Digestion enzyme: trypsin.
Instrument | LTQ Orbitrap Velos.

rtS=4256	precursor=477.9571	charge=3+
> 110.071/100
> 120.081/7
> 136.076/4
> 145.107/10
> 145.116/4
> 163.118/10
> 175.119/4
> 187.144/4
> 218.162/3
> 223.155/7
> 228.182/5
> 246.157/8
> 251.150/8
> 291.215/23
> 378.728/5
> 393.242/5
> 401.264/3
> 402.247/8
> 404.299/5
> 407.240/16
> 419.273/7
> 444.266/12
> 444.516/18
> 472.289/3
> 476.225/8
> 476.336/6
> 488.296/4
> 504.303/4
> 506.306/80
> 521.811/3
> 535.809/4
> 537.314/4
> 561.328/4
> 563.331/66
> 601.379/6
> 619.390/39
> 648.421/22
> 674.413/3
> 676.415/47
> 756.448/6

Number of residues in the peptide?
10 residues in total.

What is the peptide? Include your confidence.
(itraq4)-TLFGLHLSQK(itraq4) (0.99)

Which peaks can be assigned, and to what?
110.071 Imm-H | 506.306 b3 | 563.331 b4 | 676.415 b5 | 619.390 y4 | 291.215 y1 | 648.421 a5 | 407.240 b6^2 | 145.107 tag ion | 251.150 int LH | 402.247 y2-NH3 | 246.157 b1 | 120.081 Imm-F | 223.155 int LH-CO | 419.273 y2 | 756.448 y5 | 601.379 y4-H2O | 378.728 y5^2 | 488.296 b3-H2O | 537.314 y8^2 | 218.162 a1 | 401.264 y2-H2O